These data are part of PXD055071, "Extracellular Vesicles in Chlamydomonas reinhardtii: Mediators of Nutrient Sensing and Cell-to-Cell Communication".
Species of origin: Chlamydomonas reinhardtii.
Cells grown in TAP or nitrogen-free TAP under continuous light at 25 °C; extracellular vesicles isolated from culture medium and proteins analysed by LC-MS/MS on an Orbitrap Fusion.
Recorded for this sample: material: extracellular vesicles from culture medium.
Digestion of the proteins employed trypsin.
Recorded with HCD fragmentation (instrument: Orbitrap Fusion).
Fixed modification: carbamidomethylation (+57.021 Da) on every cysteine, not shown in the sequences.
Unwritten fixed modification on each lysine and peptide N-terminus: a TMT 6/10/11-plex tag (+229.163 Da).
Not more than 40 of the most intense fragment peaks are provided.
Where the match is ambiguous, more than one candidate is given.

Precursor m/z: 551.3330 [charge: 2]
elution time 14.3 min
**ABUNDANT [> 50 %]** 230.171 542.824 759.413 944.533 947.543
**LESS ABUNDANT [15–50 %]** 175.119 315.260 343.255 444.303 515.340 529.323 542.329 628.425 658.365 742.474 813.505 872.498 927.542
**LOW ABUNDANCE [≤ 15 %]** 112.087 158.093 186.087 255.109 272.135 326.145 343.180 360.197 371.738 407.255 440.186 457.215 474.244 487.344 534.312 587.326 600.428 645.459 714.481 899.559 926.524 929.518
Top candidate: ITALNANR, probability 99%
Modifications: only the fixed ones
Formula: C44[13C]4H85N14[15N]O14
Calculated mass: 1100.6505 Da
Error: +0.9 ppm
Intensity explained: 67%
Bonds covered: 7 of 7
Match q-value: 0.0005
From protein: Pherophorin domain-containing protein (CHLRE_07g330750v5, A0A2K3DJV6)
Position in protein: 147-154
Taxon: Chlamydomonas reinhardtii
Ion assignments: 112.087 [Imm-R-NH3] | 158.093 [y1-NH3+] | 175.119 [y1+] | 186.087 [internal NA] | 230.171 [cleaved tag] | 272.135 [y2-NH3+] | 315.260 [a1+] | 343.255 [b1+] | 360.197 [y3+] | 444.303 [b2+] | 457.215 [y4-NH3+] | 474.244 [y4+] | 487.344 [a3+] | 515.340 [b3+] | 542.329 [precursor-H2O++] | 542.824 [precursor-NH3++] | 587.326 [y5+] | 600.428 [a4+] | 628.425 [b4+] | 658.365 [y6+] | 742.474 [b5+] | 759.413 [y7+] | 813.505 [b6+] | 899.559 [a7+] | 927.542 [b7+]